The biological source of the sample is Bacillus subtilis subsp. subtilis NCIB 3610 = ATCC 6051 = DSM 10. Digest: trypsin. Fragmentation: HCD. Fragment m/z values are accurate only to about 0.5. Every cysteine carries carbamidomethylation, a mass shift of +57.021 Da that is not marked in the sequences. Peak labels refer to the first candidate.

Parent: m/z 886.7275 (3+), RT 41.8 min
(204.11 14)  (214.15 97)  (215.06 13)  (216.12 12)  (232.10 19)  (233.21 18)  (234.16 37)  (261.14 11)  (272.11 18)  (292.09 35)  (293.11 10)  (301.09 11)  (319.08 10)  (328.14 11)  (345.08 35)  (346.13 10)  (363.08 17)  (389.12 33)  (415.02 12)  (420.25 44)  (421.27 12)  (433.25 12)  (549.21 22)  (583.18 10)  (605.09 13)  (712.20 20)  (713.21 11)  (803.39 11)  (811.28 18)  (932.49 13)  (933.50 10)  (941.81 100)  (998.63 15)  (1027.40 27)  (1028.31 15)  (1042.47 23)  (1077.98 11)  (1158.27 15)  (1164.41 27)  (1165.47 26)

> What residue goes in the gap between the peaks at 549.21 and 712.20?
Peak-to-peak difference 162.99; matches tyrosine (Y), residue mass 163.06.

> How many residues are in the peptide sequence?
The peptide is 22 residues long.

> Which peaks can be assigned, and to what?
- b2, 214.15
- y2, 234.16
- b3-NH3, 328.14
- b3, 345.08
- b7²⁺, 389.12
- y3, 420.25
- y3+i, 421.27
- y4, 549.21
- b10²⁺ or y9²⁺, 583.18
- y5, 712.20
- y5+i, 713.21
- y6 or y13²⁺, 811.28
- y15-H2O²⁺, 932.49
- y15²⁺, 941.81
- y16²⁺, 998.63
- y8, 1027.40
- y8+i, 1028.31
- y17²⁺, 1042.47
- y18²⁺, 1077.98
- y9, 1164.41

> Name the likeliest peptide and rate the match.
* NVMCASNPYQSEIHSEVYEWSK | very high